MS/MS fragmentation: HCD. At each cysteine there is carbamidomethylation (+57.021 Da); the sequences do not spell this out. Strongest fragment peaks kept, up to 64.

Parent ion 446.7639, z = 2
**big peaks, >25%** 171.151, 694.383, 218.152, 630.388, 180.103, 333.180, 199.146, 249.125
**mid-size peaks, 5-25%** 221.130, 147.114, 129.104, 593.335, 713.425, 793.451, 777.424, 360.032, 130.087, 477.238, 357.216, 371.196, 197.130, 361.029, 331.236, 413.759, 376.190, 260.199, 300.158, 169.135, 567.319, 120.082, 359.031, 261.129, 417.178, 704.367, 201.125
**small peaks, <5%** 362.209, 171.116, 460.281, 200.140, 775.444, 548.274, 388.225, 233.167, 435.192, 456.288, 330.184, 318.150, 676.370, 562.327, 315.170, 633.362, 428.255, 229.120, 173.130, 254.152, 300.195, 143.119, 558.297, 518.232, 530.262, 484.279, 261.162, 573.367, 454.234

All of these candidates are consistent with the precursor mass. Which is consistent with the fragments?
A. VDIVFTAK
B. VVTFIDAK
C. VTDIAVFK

B

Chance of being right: 99%
Identified fragments: 147.114 = y1 | 218.152 = y2 | 333.180 = y3 | 593.335 = y5 | 694.383 = y6 | 793.451 = y7 | 199.146 = b2 | 300.195 = b3 | 129.104 = y1-H2O | 130.087 = y1-NH3 | 200.140 = y2-H2O | 201.125 = y2-NH3 | 315.170 = y3-H2O | 428.255 = y4-H2O | 676.370 = y6-H2O | 775.444 = y7-H2O | 388.225 = y7-H2O(2+) | 171.151 = a2 | 221.130 = int. TF-CO | 229.120 = int. ID | 233.167 = int. FI-CO | 249.125 = int. TF | 261.162 = int. FI | 300.158 = int. IDA | 362.209 = int. TFI | 376.190 = int. FID | 477.238 = int. TFID | 120.082 = immonium F